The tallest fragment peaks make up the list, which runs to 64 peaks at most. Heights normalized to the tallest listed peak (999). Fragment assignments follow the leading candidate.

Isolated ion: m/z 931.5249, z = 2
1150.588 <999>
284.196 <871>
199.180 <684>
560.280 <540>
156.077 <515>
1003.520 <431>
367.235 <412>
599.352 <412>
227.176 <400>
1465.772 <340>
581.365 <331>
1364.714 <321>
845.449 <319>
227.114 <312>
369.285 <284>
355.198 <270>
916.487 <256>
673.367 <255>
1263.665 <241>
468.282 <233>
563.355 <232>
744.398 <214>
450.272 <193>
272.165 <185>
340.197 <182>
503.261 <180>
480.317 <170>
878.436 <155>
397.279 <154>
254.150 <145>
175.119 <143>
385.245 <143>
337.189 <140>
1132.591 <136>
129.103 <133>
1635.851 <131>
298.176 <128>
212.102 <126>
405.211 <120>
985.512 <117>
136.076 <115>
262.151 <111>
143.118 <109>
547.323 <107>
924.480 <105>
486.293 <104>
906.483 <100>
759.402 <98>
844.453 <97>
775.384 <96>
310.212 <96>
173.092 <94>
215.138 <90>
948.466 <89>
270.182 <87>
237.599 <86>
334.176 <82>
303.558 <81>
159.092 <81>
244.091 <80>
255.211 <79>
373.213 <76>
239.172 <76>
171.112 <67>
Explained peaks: y11+ at 1150.588 | b3+ at 284.196 | a2+ at 199.180 | y5+ at 560.280 | y1+ at 156.077 | y10+ at 1003.520 | b2+ at 227.176 | y14+ at 1465.772 | b6-H2O+ at 581.365 | y13+ at 1364.714 | y8+ at 845.449 | y2+ at 227.114 | a4+ at 369.285 | y9+ at 916.487 | y6+ at 673.367 | y12+ at 1263.665 | y7+ at 744.398 | y3+ at 340.197 | y4+ at 503.261 | b5-H2O+ at 480.317 | b4+ at 397.279 | internal IGLT at 385.245 | y11-H2O+ at 1132.591 | y16+ at 1635.851 | internal ALGY at 405.211 | y10-H2O+ at 985.512 | immonium Y at 136.076 | internal IG-CO at 143.118 | internal AT at 173.092 | internal LT at 215.138 | internal LGY at 334.176 | internal IG at 171.112
Peptide call: LIGLTTIFSATALGYLAH [99%]
Molecular formula: C88H140N20O24
Calculated mass: 1861.0349 Da
Share of listed intensity explained: 67%
Bonds covered: 16 of 17
Organism: Bos taurus

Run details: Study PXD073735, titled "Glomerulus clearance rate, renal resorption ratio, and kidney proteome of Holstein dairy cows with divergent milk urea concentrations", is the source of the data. The sample was prepared from Bos taurus. The sample: strain: German Holstein; material: kidney cortex and medulla; medium: total mixed ration, 15% crude protein. Digestion enzyme: trypsin. Spectrometer: Q Exactive HF.